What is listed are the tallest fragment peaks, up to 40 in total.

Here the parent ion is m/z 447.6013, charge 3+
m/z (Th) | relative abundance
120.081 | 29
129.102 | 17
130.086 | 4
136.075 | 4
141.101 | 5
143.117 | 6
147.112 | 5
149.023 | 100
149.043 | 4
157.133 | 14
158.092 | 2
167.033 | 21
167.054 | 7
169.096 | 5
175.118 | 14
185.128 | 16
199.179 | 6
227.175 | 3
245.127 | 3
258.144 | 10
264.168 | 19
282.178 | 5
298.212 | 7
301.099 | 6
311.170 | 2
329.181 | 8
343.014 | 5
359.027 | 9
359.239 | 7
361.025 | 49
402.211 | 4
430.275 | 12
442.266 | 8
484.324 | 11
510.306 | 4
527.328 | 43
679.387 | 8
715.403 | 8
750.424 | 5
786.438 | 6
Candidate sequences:
1. SGLALLASTPALAR (0.99)
Formula: C59H105N17O18; Theoretical neutral mass: 1339.7823 Da; Matched intensity: 31%; Species: Phaeodactylum tricornutum
Ion assignments:
m/z 175.118: y1
m/z 359.239: y3
m/z 430.275: y4
m/z 527.328: y5
m/z 264.168: y5++
m/z 715.403: y7
m/z 786.438: y8
m/z 258.144: b3
m/z 329.181: b4
m/z 442.266: b5
m/z 158.092: y1-NH3
m/z 510.306: y5-NH3
m/z 311.170: b4-H2O
m/z 282.178: internal PAL
m/z 298.212: internal LAL

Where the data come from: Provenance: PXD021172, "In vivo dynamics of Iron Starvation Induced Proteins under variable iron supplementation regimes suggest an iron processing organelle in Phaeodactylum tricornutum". Sample: Phaeodactylum tricornutum. The sample: material: cells. Cleaved with trypsin. The mass spectrometer used for acquisition was Q Exactive Plus.